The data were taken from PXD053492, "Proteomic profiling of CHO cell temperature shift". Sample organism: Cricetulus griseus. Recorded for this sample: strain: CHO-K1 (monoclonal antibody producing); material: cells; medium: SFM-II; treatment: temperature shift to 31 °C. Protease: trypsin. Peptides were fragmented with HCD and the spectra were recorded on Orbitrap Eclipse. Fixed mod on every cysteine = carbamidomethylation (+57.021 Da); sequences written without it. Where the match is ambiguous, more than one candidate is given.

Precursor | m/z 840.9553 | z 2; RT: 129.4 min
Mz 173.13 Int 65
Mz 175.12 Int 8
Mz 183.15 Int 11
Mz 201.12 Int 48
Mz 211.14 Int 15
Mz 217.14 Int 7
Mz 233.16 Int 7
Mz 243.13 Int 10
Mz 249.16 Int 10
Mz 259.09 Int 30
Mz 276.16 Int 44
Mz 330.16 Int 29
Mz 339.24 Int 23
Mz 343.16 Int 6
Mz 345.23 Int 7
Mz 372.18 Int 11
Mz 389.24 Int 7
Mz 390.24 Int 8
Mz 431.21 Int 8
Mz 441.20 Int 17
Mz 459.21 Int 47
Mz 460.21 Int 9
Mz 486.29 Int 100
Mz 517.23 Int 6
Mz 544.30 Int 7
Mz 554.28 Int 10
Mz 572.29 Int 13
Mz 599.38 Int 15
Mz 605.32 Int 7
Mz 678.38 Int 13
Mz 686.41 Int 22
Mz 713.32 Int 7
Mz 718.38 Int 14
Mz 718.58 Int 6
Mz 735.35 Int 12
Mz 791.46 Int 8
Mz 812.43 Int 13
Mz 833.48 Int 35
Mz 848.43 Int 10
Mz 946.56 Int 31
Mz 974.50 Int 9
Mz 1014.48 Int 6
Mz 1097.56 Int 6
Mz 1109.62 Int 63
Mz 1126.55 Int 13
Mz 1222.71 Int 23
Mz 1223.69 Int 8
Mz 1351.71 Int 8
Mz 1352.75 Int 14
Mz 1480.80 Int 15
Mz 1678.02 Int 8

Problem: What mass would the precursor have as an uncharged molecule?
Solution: A neutral mass of 1679.896 Da follows from (m/z − 1.00728) × 2.

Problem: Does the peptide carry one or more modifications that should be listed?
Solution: No reportable modification.

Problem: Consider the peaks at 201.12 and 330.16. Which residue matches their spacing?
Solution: The match is glutamate (E): gap 129.04, residue mass 129.04.

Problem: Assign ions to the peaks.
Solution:
y2+ 276.16
y3+ 389.24
y4+ 486.29
y5+ 599.38
y6+ 686.41
y7+ 833.48
y8+ 946.56
y9+ 1109.62
y10+ 1222.71
y12+ 1480.80
b2+ 201.12
b3+ 330.16
b4+ 459.21
b5+ 572.29
b6+ 735.35
b7+ 848.43
b4-H2O+ 441.20
b5-H2O+ 554.28
a2+ 173.13
a4+ 431.21
a5+ 544.30
int LP-CO 183.15
int LP 211.14
int LE 243.13
int EE 259.09
int PIK 339.24
int LEE 372.18

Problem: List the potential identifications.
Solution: SLEEIYLFSLPIKE (0.99)

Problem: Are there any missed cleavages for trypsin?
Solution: Missed cleavage count: 1; located after K13.